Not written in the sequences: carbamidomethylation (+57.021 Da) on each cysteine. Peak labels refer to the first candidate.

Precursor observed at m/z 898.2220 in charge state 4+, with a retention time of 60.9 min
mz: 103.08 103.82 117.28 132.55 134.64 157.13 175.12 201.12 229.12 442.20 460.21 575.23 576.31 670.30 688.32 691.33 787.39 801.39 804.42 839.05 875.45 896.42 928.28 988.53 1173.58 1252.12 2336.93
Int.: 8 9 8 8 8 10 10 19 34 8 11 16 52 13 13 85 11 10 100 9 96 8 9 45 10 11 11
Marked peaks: y1 +R 175.12; y5 576.31; y6 +D 691.33; y7 +I 804.42; y8 +A 875.45; y9 +L 988.53; b2 +ID 229.12; b5 +SGS 460.21; b7 +EV 688.32; b8 +I 801.39; b23^2 1252.12; y7-NH3 787.39; b5-H2O 442.20; b7-H2O 670.30; a2 201.12
First choice: IDSGSEVIVGVNKYQLEKEDAVEVLAIDNTSVR
Certainty: 0.90
Chemical formula: C155H257N41O56
Theoretical neutral mass: 3588.8523 Da
Explained intensity: 82%
Backbone bonds with an ion: 11 of 32
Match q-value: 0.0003
Protein's organism: Homo sapiens

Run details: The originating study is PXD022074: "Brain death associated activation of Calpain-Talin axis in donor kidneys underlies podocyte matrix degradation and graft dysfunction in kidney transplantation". Sample from Homo sapiens. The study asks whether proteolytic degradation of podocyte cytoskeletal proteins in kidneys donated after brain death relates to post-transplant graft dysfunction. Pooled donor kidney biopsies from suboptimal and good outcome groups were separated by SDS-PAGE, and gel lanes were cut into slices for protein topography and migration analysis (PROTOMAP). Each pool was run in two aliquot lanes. Recorded for this sample: run type: fraction series; material: kidney cortex biopsy, pooled; fraction: gel slice 09. Digestion protease: trypsin. Spectrometer: Q Exactive HF.